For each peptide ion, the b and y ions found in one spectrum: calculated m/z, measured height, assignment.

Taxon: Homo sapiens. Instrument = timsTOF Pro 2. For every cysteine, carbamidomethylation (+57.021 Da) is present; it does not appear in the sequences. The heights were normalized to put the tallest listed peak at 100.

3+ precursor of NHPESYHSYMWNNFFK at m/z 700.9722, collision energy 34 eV
252.109	69	b2
294.181	53	y2
433.183	80	b7++
476.699	71	b8++
478.204	65	b4
555.293	49	y4
558.231	57	b9++
565.237	24	b5
623.751	38	b10++
669.336	42	y5
687.308	44	y10++
728.300	12	b6
773.812	100	b12++
830.833	10	b13++
855.415	33	y6
925.404	54	y14++
952.391	32	b8
986.455	50	y7
1149.519	48	y8
1236.551	20	y9
1373.609	11	y10
1536.673	23	y11

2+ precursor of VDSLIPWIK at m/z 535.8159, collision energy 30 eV
302.135	37	b3
415.219	45	b4
446.276	72	y3
543.329	100	y4
656.413	30	y5
856.529	79	y7
971.556	16	y8

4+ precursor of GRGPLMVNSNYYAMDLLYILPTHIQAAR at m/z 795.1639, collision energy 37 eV
481.288	99	b5
595.293	13	b11++
612.329	12	b6
711.397	76	b7
825.440	13	b8
893.495	33	y8
995.035	100	y17++
1006.579	71	y9
1623.922	24	y14

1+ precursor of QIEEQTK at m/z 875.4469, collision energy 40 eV
376.219	100	y3
500.235	34	b4
505.262	100	y4
628.294	30	b5
634.304	53	y5
729.341	51	b6